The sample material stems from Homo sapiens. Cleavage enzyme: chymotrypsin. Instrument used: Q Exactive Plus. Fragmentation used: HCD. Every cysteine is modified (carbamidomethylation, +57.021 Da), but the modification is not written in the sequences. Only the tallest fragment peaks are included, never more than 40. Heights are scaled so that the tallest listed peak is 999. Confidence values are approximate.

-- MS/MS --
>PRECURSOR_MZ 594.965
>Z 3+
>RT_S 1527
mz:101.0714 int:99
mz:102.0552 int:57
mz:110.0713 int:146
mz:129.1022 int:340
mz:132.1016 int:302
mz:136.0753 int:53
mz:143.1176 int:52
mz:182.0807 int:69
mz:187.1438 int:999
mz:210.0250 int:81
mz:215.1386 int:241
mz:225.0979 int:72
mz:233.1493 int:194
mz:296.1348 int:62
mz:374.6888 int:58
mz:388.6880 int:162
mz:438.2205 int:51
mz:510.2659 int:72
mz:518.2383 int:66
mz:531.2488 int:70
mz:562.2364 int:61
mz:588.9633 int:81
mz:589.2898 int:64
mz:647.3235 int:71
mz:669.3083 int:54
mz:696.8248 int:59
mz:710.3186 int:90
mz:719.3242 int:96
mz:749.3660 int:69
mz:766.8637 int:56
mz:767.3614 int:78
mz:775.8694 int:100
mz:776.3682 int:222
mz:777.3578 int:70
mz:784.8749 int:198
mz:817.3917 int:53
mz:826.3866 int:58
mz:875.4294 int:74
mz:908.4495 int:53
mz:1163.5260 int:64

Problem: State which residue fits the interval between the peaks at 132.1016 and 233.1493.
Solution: The gap equals 101.0477 and corresponds to threonine (T), which has a residue mass of 101.0477.

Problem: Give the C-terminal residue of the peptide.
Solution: That is leucine or isoleucine (L/I).

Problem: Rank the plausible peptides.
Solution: TLSHAHEVCQKTSATL (confident, 99%)

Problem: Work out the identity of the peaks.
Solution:
y1	132.1016
y2	233.1493
y8	908.4495
y14++	784.8749
b2	215.1386
b5	510.2659
b6	647.3235
b7	776.3682
b7++	388.6880
b8	875.4294
b8++	438.2205
b9++	518.2383
b10	1163.5260
b14++	775.8694
b15++	826.3866
b14-H2O++	766.8637
b14-NH3++	767.3614
b15-H2O++	817.3917
a2	187.1438
precursor-H2O+++	588.9633
precursor-NH3+++	589.2898
internal SH	225.0979
internal SHA	296.1348
imm(Q)	101.0714
imm(E)	102.0552
imm(H)	110.0713